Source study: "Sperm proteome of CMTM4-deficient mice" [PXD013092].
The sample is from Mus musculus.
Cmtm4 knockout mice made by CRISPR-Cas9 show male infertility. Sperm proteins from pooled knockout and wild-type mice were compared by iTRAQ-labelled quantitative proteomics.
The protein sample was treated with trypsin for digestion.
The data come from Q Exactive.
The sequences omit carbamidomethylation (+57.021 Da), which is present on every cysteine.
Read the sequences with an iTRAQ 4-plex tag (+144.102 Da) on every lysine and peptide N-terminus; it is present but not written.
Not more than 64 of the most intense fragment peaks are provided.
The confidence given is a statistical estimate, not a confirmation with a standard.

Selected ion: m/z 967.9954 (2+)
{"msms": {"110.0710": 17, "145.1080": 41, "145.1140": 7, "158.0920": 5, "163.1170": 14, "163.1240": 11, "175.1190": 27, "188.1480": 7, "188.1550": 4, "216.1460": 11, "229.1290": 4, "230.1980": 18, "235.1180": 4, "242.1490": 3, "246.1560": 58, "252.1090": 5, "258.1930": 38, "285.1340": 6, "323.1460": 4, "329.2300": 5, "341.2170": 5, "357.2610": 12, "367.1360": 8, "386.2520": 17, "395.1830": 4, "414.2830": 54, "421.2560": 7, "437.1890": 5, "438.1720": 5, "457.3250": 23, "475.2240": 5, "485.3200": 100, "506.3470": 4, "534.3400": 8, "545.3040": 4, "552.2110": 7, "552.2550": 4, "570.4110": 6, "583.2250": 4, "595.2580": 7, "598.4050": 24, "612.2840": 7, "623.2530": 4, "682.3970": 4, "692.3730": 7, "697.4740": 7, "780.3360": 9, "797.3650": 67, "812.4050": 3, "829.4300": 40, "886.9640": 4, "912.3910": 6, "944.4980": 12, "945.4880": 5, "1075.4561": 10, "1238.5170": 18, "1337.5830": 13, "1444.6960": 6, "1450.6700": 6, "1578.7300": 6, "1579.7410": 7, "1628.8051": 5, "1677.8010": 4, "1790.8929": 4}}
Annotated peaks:
y1 175.12
y2 246.16
y4 475.22
y5 612.28
y7 797.37
y8 912.39
y9 1075.46
y10 1238.52
y11 1337.58
y12 1450.67
y14 1578.73
y15 1677.80
b1 258.19
b2 357.26
b3 414.28
b4 485.32
b5 598.41
b6 697.47
y1-17 158.09
y2-17 229.13
y5-17 595.26
y7-17 780.34
a1 230.20
a4 457.33
a5 570.41
int(GAI) 242.15
int(HN) 252.11
int(GQH) 323.15
int(VGAI) 341.22
int(HND) 367.14
int(GQHN) 437.19
int(DGQH) 438.17
immonium H 110.07
intact tag 145.11
y14 iso1 1579.74
Top hit: LVGAIVYYDGQHNDAR, 0.99
Intensity explained: 74% | Protein: Glycerol-3-phosphate dehydrogenase, mitochondrial (Gpd2, Q64521) | Residues: 212-227 | Order not fixed by the main ion series: G10-Q11, N13-D14